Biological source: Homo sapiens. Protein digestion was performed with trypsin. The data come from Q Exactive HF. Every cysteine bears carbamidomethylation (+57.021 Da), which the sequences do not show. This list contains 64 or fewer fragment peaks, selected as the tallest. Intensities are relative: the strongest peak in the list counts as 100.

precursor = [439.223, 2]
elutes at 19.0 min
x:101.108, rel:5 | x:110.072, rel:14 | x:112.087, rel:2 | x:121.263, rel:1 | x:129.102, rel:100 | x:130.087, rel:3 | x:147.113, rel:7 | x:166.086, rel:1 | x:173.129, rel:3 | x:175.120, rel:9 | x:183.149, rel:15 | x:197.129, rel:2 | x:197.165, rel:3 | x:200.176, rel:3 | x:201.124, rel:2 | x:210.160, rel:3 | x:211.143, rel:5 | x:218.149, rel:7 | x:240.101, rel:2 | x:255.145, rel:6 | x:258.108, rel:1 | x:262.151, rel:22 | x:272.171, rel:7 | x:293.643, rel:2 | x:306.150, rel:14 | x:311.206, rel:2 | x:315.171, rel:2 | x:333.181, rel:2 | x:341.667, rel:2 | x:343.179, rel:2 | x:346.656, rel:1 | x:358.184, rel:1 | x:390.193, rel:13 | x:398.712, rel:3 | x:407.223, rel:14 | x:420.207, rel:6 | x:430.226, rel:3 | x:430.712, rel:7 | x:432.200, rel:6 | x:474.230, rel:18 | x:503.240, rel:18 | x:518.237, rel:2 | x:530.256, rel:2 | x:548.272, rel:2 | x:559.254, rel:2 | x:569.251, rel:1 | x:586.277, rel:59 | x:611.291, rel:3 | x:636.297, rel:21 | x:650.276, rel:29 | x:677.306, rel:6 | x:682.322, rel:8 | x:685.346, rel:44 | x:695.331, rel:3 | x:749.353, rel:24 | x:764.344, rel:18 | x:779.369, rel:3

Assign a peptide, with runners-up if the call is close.
KVM[Oxidation]ACPR
Confidence in the match: secure
Other contenders: n/a

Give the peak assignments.
586.28 y5-CH4SO, 685.35 y6-CH4SO, 650.28 y5, 749.35 y6, 503.24 y4, 407.22 precursor-CH4SO++, 175.12 y1, 430.71 precursor-NH3++, 272.17 y2, 432.20 y3, 255.15 y2-NH3, 101.11 a1, 211.14 b2-NH3, 200.18 a2, 210.16 b2-H2O, 311.21 b3-CH4SO, 112.09 Imm-R-NH3, 358.18 b3-NH3

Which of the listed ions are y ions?
y1, y2, y3, y4, y5 and y6.

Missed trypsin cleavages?
Total missed: 1 (after K1).

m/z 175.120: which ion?
m/z 175.120 is due to y1, that is, the last residue (R), charge 1+.